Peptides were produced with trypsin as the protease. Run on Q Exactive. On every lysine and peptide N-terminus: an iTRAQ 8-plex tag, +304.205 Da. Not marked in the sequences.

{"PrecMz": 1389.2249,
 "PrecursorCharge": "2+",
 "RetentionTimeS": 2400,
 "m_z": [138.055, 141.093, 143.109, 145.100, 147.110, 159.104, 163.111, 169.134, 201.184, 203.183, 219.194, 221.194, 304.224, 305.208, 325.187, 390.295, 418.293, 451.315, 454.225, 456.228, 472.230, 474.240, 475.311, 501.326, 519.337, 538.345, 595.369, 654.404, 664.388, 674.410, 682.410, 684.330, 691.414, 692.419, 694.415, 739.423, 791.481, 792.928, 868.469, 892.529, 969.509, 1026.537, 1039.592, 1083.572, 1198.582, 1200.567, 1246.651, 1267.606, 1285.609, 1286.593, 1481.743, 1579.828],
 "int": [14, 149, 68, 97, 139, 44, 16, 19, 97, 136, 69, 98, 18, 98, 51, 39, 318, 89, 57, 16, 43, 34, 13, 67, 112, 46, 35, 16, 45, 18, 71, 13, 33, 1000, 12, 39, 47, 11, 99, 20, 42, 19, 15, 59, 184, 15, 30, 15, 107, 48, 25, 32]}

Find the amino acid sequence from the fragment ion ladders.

Charge 2+ and m/z 1389.2249 put the neutral mass of the precursor at 2776.435 Da.

y-ion series, C-terminus onward, starting at 19.018 (water plus a proton):
y1 451.315: +432.297 = K(+304.21)
y2 538.345: +87.030 = S
y3 595.369: +57.024 = G
y4 692.419: +97.050 = P
y5 791.481: +99.062 = V
y6 892.529: +101.048 = T
y7 1039.592: +147.063 = F
y(n) 1579.828: +540.236 = a stretch of undetermined residues
What is left from the last y ion to MH+: 1197.61 = a stretch of undetermined residues

b series, read from the N-terminus, beginning at a proton (1.007):
b1 418.293: +417.286 = L/I with the terminal +304.21
b2 519.337: +101.044 = T
b3 682.410: +163.073 = Y
b4 739.423: +57.013 = G
b5 868.469: +129.046 = E
b6 969.509: +101.040 = T
b7 1026.537: +57.028 = G
b8 1083.572: +57.035 = G
b9 1198.582: +115.010 = maybe D
b10 1285.609: +87.027 = S
b12 1481.743: +196.134 = a mass that would fit P + V

b 1481.743 plus y 1039.592 differs from the neutral mass plus two protons by 257.11 = a mass that would fit A + W, or E + Q

So far the sequence reads LTYGETGG<gap 115.010>S<gap 196.134><gap 257.11>FTVPGSK, with masses in place of the unread parts. Each L may be isoleucine.

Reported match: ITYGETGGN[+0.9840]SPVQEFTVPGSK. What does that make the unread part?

N[+0.9840] weighs 115.027, for the gap of 115.010.
PV weighs 196.121, for the gap of 196.134.
QE weighs 257.101, for the gap of 257.11.
Total: 2776.438 Da calculated, 2776.435 Da from the precursor.

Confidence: secure
Peak assignments:
| m/z | ion |
|---|---|
| 305.208 | whole tag |
| 325.187 | int PVQ |
| 390.295 | a1 |
| 418.293 | b1 |
| 451.315 | y1 |
| 454.225 | int PVQE |
| 501.326 | b2-18 |
| 519.337 | b2 |
| 538.345 | y2 |
| 595.369 | y3 |
| 654.404 | a3 |
| 664.388 | b3-18 |
| 674.410 | y4-18 |
| 682.410 | b3 |
| 692.419 | y4 |
| 739.423 | b4 |
| 791.481 | y5 |
| 868.469 | b5 |
| 892.529 | y6 |
| 969.509 | b6 |
| 1026.537 | b7 |
| 1039.592 | y7 |
| 1083.572 | b8 |
| 1198.582 | b9 |
| 1267.606 | b10-18 |
| 1285.609 | b10 |
| 1481.743 | b12 |
| 1579.828 | y12 |